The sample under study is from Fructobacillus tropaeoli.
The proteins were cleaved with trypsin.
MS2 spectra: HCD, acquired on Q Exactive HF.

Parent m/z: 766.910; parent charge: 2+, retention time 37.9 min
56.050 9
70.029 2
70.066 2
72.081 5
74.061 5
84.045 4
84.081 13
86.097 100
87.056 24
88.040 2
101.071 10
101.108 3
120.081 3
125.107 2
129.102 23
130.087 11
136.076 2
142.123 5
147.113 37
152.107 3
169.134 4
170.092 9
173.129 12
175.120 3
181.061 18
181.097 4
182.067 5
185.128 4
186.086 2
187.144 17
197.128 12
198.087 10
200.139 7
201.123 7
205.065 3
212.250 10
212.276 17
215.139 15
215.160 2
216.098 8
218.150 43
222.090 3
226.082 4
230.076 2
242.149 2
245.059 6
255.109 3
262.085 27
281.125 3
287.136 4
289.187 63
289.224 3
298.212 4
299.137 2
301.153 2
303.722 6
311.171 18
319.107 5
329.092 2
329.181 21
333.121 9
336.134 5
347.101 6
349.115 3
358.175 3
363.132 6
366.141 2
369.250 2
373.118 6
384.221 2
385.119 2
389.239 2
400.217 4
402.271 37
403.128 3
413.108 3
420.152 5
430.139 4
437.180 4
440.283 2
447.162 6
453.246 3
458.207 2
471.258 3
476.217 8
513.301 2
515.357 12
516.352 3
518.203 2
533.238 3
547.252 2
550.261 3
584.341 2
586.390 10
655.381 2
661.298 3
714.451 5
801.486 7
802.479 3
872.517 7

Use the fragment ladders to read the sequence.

Charge 2+ and m/z 766.910 put the neutral mass of the precursor at 1531.805 Da.

The y ladder begins at 19.018 (water plus a proton) and is read from the C-terminus:
y1 147.113: +128.095 = K
y2 218.150: +71.037 = A
y3 289.187: +71.037 = A
y4 402.271: +113.084 = L/I
y5 515.357: +113.086 = L/I
y6 586.390: +71.033 = A
y7 714.451: +128.061 = Q
y8 801.486: +87.035 = S
y9 872.517: +71.031 = A
Interval from the last y ion to the full peptide (MH+): 660.30 = residues left unassigned

Starting from a proton (1.007), the b series reads from the N-terminus:
b2 215.139: +214.132 = possibly L/I + T
b3 329.181: +114.042 = N
b4 476.217: +147.036 = M(+15.99)
b5 533.238: +57.021 = G
b6 661.298: +128.060 = Q

What the steps support is (214.132 Da)NM[Oxidation]GQASQALLAAK; they leave the rest open. Each L may be isoleucine.

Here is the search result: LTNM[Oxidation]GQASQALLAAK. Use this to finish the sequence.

214.132 Da is LT, whose residues add up to 214.132.
Its calculated mass is 1531.803 Da, and the precursor gives 1531.805.

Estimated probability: 0.99
Ion assignments:
| m/z | ion |
|---|---|
| 147.11 | y1 |
| 218.15 | y2 |
| 289.19 | y3 |
| 402.27 | y4 |
| 515.36 | y5 |
| 586.39 | y6 |
| 714.45 | y7 |
| 801.49 | y8 |
| 872.52 | y9 |
| 215.14 | b2 |
| 329.18 | b3 |
| 476.22 | b4 |
| 533.24 | b5 |
| 661.30 | b6 |
| 129.10 | y1-H2O |
| 130.09 | y1-NH3 |
| 200.14 | y2-H2O |
| 201.12 | y2-NH3 |
| 197.13 | b2-H2O |
| 311.17 | b3-H2O |
| 458.21 | b4-H2O |
| 187.14 | a2 |
| 185.13 | internal-AL |
| 186.09 | internal-GQ |
| 198.09 | internal-TN-H2O |
| 205.07 | internal-M[Oxidation]G |
| 216.10 | internal-TN |
| 262.09 | internal-NM[Oxidation] |
| 287.14 | internal-QAS |
| 298.21 | internal-ALL |
| 319.11 | internal-NM[Oxidation]G |
| 333.12 | internal-M[Oxidation]GQ |
| 358.18 | internal-ASQA |
| 363.13 | internal-TNM[Oxidation] |
| 369.25 | internal-ALLA |
| 400.22 | internal-SQAL |
| 420.15 | internal-TNM[Oxidation]G |
| 447.16 | internal-NM[Oxidation]GQ |
| 74.06 | immonium T |
| 84.05 | immonium Q-NH3 |
| 84.08 | immonium K-NH3 |
| 86.10 | immonium L/I |
| 87.06 | immonium N |
| 101.07 | immonium Q |
| 101.11 | immonium K |